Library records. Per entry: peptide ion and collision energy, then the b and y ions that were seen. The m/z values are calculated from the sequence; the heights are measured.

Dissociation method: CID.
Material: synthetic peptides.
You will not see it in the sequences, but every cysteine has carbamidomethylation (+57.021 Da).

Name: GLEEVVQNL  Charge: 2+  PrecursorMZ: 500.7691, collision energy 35
(473.2718 100) (y4)
(528.2664 87) (b5)
(627.3348 52) (b6)
(374.2034 42) (y3)
(572.3402 21) (y5)
(429.1980 20) (b4)
(755.3934 17) (b7)
(869.4363 11) (b8)
(246.1448 9) (y2)
(701.3828 5) (y6)
(300.1554 4) (b3)
(171.1128 2) (b2)
(830.4254 2) (y7)

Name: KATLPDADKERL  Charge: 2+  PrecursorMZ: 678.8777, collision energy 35
(943.4843 100) (y8)
(545.3406 26) (y4)
(614.8303 24) (y11^2+)
(472.2458 22) (y8^2+)
(731.4046 21) (y6)
(812.4149 21) (b8)
(613.3304 19) (b11^2+)
(660.3675 16) (y5)
(626.3508 15) (b6)
(579.3117 13) (y10^2+)
(414.2711 12) (b4)
(1157.6161 11) (y10)
(1056.5684 7) (y9)
(846.4316 5) (y7)
(1228.6532 5) (y11)
(288.2030 3) (y2)
(200.1394 2) (b2)
(417.2456 2) (y3)
(528.7878 2) (y9^2+)
(697.3879 2) (b7)
(940.5098 2) (b9)
(1069.5524 2) (b10)
(301.1870 1) (b3)
(470.7585 1) (b9^2+)
(511.3239 1) (b5)

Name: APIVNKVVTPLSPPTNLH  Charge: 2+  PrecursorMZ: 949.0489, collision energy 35
(678.3569 100) (y6)
(975.5258 86) (y9)
(922.5720 62) (b9)
(1219.7408 56) (b12)
(1076.5735 52) (y10)
(821.5244 46) (b8)
(1175.6418 38) (y11)
(1274.7103 26) (y12)
(765.3890 25) (y7)
(722.4559 22) (b7)
(1132.7089 15) (b11)
(808.4620 14) (y15^2+)
(623.3875 13) (b6)
(871.5142 10) (b17^2+)
(495.2926 9) (b5)
(1742.0211 7) (b17)
(1402.8053 6) (y13)
(1516.8481 6) (y14)
(581.3042 5) (y5)
(878.4730 5) (y8)
(381.2496 4) (b4)
(707.4268 3) (b14^2+)
(758.9277 3) (y14^2+)
(865.0040 3) (y16^2+)
(913.5303 3) (y17^2+)
(1019.6248 3) (b10)
(383.2037 2) (y3)
(610.3741 2) (b12^2+)
(1316.7937 2) (b13)
(1628.9370 2) (b16)
(484.2514 1) (y4)
(566.8581 1) (b11^2+)
(701.9062 1) (y13^2+)
(814.9722 1) (b16^2+)
(1514.8940 1) (b15)
(1615.9166 1) (y15)

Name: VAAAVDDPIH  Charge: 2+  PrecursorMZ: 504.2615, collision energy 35
(596.2675 100) (y5)
(695.3359 85) (y6)
(837.4101 74) (y8)
(412.2554 48) (b5)
(313.1870 44) (b4)
(766.3730 40) (y7)
(419.2087 39) (y8^2+)
(481.2405 29) (y4)
(242.1499 27) (b3)
(171.1128 21) (b2)
(366.2136 14) (y3)
(642.3093 12) (b7)
(454.7273 11) (y9^2+)
(527.2824 9) (b6)
(348.1716 6) (y6^2+)
(908.4472 6) (y9)
(383.6901 5) (y7^2+)
(852.4462 4) (b9)
(739.3621 3) (b8)
(156.0768 2) (y1)
(269.1608 1) (y2)

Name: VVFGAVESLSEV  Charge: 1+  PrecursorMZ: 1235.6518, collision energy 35
(902.4982 100) (b9)
(1118.5729 73) (b11)
(989.5302 33) (b10)
(702.3821 24) (b7)
(789.4141 18) (b8)
(1037.5150 18) (y10)
(573.3395 12) (b6)
(890.4465 8) (y9)
(474.2711 6) (b5)
(663.3196 6) (y6)
(762.3880 3) (y7)
(1136.5834 1) (y11)

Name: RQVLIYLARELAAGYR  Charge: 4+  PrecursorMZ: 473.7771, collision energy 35
(560.3171 100) (y10^2+)
(428.2349 98) (y11^3+)
(641.8488 77) (y11^2+)
(713.9301 72) (b12^2+)
(503.7751 69) (y9^2+)
(499.9682 55) (b13^3+)
(443.7791 54) (b7^2+)
(621.8695 53) (b10^2+)
(610.4035 52) (b5)
(395.2037 47) (y3)
(497.3195 46) (b4)
(466.2408 41) (y4)
(698.3908 34) (y12^2+)
(678.4115 31) (b11^2+)
(537.2780 26) (y5)
(452.6101 22) (b11^3+)
(387.2371 20) (b6^2+)
(773.4669 17) (b6)
(305.7054 16) (b5^2+)
(373.8805 16) (y10^3+)
(384.2354 14) (b3)
(249.1634 12) (b4^2+)
(233.6241 11) (y4^2+)
(414.9154 10) (b10^3+)
(518.9753 9) (b14^3+)
(338.1823 8) (y2)
(269.1426 6) (y5^2+)
(468.2565 4) (y8^2+)
(476.2892 4) (b12^3+)
(175.1190 3) (y1)
(749.4487 3) (b13^2+)
(325.6847 2) (y6^2+)
(371.9012 2) (b9^3+)
(479.2976 2) (b8^2+)
(557.3482 2) (b9^2+)
(579.3333 2) (y15^3+)

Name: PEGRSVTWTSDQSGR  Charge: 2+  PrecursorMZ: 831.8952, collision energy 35
(718.8475 100) (y13^2+)
(1216.5593 49) (b11)
(447.2310 28) (y4)
(1223.5651 11) (y11)
(1037.4647 7) (y9)
(750.3376 5) (y7)
(936.4170 5) (y8)
(1101.5323 5) (b10)
(1136.5331 4) (y10)
(440.2252 3) (b4)
(551.2698 3) (b10^2+)
(562.2579 3) (y5)
(783.3688 3) (y14^2+)
(913.4526 3) (b8)
(319.1725 2) (y3)
(527.2573 2) (b5)
(608.7833 2) (b11^2+)
(612.2862 2) (y11^2+)
(626.3256 2) (b6)
(649.2900 2) (y6)
(690.3367 2) (y12^2+)
(727.3734 2) (b7)
(744.8393 2) (b14^2+)
(1344.6179 2) (b12)
(284.1241 1) (b3)
(507.7538 1) (b9^2+)
(672.8126 1) (b12^2+)
(1014.5003 1) (b9)
(1488.6714 1) (b14)

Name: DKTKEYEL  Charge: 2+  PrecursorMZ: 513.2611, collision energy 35
(782.3931 100) (y6)
(455.7477 91) (y7^2+)
(447.7138 88) (b7^2+)
(894.4203 38) (b7)
(424.2078 35) (y3)
(602.3144 29) (b5)
(765.3777 26) (b6)
(473.2718 24) (b4)
(681.3454 24) (y5)
(244.1292 18) (b2)
(345.1768 12) (b3)
(553.2504 9) (y4)
(237.1396 6) (b4^2+)
(341.1763 6) (y5^2+)
(261.1445 3) (y2)
(383.1925 3) (b6^2+)

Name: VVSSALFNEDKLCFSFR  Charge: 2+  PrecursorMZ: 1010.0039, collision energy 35
(1315.6100 100) (y10)
(957.4975 95) (y7)
(1462.6783 93) (y11)
(1463.7198 86) (b13)
(716.3185 74) (y5)
(910.9354 63) (y15^2+)
(829.4025 53) (y6)
(1072.5244 44) (y8)
(788.3848 38) (y12^2+)
(867.4194 37) (y14^2+)
(1201.5670 37) (y9)
(1575.7625 32) (y12)
(1303.6892 27) (b12)
(823.9034 26) (y13^2+)
(556.2878 24) (y4)
(960.4697 20) (y16^2+)
(557.3293 15) (b6)
(409.2194 14) (y3)
(732.3636 13) (b13^2+)
(947.4833 12) (b9)
(1062.5103 12) (b10)
(731.8428 11) (y11^2+)
(1610.7883 8) (b14)
(1646.7996 7) (y13)
(1820.8636 7) (y15)
(658.3086 6) (y10^2+)
(704.3978 6) (b7)
(444.2453 5) (b5)
(818.4407 4) (b8)
(1190.6052 4) (b11)
(322.1874 3) (y2)
(1697.8203 3) (b15)
(1733.8315 3) (y14)
(1844.8888 3) (b16)
(849.4138 2) (b15^2+)
(922.9480 2) (b16^2+)
(373.2082 1) (b4)

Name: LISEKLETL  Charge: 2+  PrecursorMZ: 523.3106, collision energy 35
(819.4458 100) (y7)
(227.1754 26) (b2)
(813.4716 10) (b7)
(457.7633 8) (b8^2+)
(914.5193 8) (b8)
(233.1496 6) (y2)
(443.2500 3) (b4)
(466.7686 3) (y8^2+)
(603.3712 3) (y5)
(732.4138 3) (y6)
(314.2074 2) (b3)
(410.2266 2) (y7^2+)
(571.3450 2) (b5)
(684.4291 2) (b6)
(932.5299 2) (y8)

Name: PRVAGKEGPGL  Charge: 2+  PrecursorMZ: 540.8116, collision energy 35
(475.2643 100) (b10^2+)
(609.3831 33) (b6)
(795.4471 28) (b8)
(738.4257 26) (b7)
(286.1761 22) (y3)
(343.1976 15) (y4)
(254.1611 13) (b2)
(827.4622 13) (y9)
(424.2667 12) (b4)
(446.7536 9) (b9^2+)
(728.3937 7) (y8)
(353.2296 6) (b3)
(492.2853 6) (y10^2+)
(657.3566 6) (y7)
(472.2402 5) (y5)
(481.2881 5) (b5)
(398.2272 3) (b8^2+)
(600.3351 3) (y6)
(949.5214 2) (b10)
(983.5632 2) (y10)
(369.7165 1) (b7^2+)

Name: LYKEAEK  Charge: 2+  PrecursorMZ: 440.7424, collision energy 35
(604.3301 100) (y5)
(605.3293 31) (b5)
(767.3934 21) (y6)
(476.2351 20) (y4)
(277.1547 15) (b2)
(734.3719 15) (b6)
(384.2003 11) (y6^2+)
(347.1925 9) (y3)
(534.2922 7) (b4)
(147.1128 5) (y1)
(302.6687 5) (y5^2+)
(405.2496 3) (b3)
(276.1554 2) (y2)

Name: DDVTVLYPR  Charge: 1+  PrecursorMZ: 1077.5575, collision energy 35
(847.5036 100) (y7)
(962.5306 42) (y8)
(548.3191 2) (y4)
(643.3297 2) (b6)
(647.3875 2) (y5)
(748.4352 2) (y6)
(435.2350 1) (y3)
(530.2457 1) (b5)

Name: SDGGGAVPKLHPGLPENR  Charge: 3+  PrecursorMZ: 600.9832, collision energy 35
(391.7114 100) (y7^2+)
(629.3568 90) (y11^2+)
(515.2573 80) (y4)
(799.9417 68) (y16^2+)
(678.8909 57) (y12^2+)
(782.4155 57) (y7)
(742.9202 45) (y14^2+)
(1019.5269 38) (b11)
(756.8939 32) (b16^2+)
(510.2671 28) (b11^2+)
(714.4095 22) (y13^2+)
(771.4310 22) (y15^2+)
(289.1619 20) (y2)
(516.7829 20) (y9^2+)
(544.2361 18) (b7)
(685.3628 15) (y6)
(643.8462 12) (b14^2+)
(580.8304 10) (y10^2+)
(628.3413 10) (y5)
(445.1678 8) (b6)
(813.9153 8) (b17^2+)
(203.0663 5) (b2)
(460.2408 5) (y8^2+)
(587.3042 5) (b13^2+)
(258.1323 2) (y4^2+)
(260.0877 2) (b3)
(314.6743 2) (y5^2+)
(558.7935 2) (b12^2+)
(769.3839 2) (b9)
(857.4552 2) (y17^2+)
(882.4680 2) (b10)
(919.4744 2) (y8)